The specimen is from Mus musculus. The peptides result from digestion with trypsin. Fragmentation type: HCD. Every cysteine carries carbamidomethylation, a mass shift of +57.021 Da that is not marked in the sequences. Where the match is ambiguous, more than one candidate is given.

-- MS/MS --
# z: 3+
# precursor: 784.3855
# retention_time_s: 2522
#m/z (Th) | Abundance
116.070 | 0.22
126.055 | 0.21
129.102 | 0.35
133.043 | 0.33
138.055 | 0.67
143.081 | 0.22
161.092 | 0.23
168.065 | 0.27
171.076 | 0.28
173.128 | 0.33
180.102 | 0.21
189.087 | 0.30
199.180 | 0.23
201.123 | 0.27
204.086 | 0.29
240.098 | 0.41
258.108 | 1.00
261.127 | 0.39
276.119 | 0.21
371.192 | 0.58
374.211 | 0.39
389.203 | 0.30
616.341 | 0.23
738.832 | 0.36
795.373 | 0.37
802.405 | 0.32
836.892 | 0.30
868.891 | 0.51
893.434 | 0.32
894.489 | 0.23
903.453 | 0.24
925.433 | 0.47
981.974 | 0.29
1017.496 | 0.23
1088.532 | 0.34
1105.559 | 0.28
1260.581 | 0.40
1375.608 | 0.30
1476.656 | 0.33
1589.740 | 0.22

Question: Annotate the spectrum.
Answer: {"129.102": "y1-H2O", "161.092": "a2", "171.076": "b2-H2O", "173.128": "internal-SI-CO", "189.087": "b2", "201.123": "internal-SI", "258.108": "b3-H2O", "261.127": "internal-IM(+15.99)", "276.119": "b3", "371.192": "b4-H2O", "374.211": "internal-IIM(+15.99)", "389.203": "b4", "616.341": "y5", "738.832": "y14++", "795.373": "y15++", "802.405": "y7", "836.892": "y16-CH4SO++", "868.891": "y16++", "893.434": "y17-CH4SO++", "903.453": "y8", "925.433": "y17++", "981.974": "y18++", "1017.496": "y9", "1088.532": "y10", "1260.581": "y12", "1375.608": "y13", "1476.656": "y14", "1589.740": "y15"}

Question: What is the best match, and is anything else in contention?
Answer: STSIIIM(+15.99)LTDGDANTGESRPEK [99%]

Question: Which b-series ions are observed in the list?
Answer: b2, b3 and b4.

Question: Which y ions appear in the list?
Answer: y5, y7, y8, y9, y10, y12, y13, y14, y15, y16, y17 and y18.

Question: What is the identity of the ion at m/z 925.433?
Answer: m/z 925.433 is due to y17++, that is, the last 17 residues (IMLTDGDANTGESRPEK), charge 2+.

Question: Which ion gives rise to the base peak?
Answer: m/z 258.108, ion b3-H2O, the first 3 residues (STS), charge 1+ after loss of water.